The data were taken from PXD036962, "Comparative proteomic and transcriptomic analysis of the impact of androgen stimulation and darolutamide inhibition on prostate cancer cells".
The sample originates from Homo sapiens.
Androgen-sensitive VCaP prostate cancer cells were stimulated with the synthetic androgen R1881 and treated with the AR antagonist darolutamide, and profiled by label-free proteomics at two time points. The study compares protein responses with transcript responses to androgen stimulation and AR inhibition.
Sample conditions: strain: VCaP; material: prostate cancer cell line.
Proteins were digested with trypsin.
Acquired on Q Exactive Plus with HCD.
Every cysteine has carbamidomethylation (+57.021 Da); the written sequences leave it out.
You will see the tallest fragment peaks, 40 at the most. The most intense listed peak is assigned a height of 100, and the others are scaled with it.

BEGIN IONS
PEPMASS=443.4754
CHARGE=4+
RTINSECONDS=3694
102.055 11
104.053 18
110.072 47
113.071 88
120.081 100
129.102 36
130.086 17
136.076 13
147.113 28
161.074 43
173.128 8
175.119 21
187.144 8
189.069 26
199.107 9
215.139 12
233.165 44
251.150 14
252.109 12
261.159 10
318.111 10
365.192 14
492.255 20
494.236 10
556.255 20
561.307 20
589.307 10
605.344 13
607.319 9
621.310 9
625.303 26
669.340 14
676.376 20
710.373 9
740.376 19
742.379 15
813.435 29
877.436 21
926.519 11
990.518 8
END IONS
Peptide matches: {"VGMEINHLHALFM[Oxidation]SR": "high"}
Modifications: oxidation on M13
Formula: C77H123N23O21S2
Calculated monoisotopic mass: 1769.8705 Da
Explained intensity: 55%
Bond coverage: 8 of 14
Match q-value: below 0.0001
Species: Homo sapiens
Stretches of unproven order: V1-M3, E4-I5, N6-H7, F12-S14
Assigned peaks: 120.081: imm F, 110.072: imm H, 129.102: a2, 813.435: y7-CH4SO, 877.436: y7, 175.119: y1, 492.255: y4-CH4SO, 676.376: y6-CH4SO, 556.255: y4, 740.376: y6, 104.053: imm M, 742.379: y12++, 365.192: internal INH, 669.340: y5, 605.344: y5-CH4SO, 102.055: imm E, 926.519: y8-CH4SO, 494.236: internal EINH, 318.111: internal GME, 710.373: y12-CH4SO++, 621.310: y10++, 990.518: y8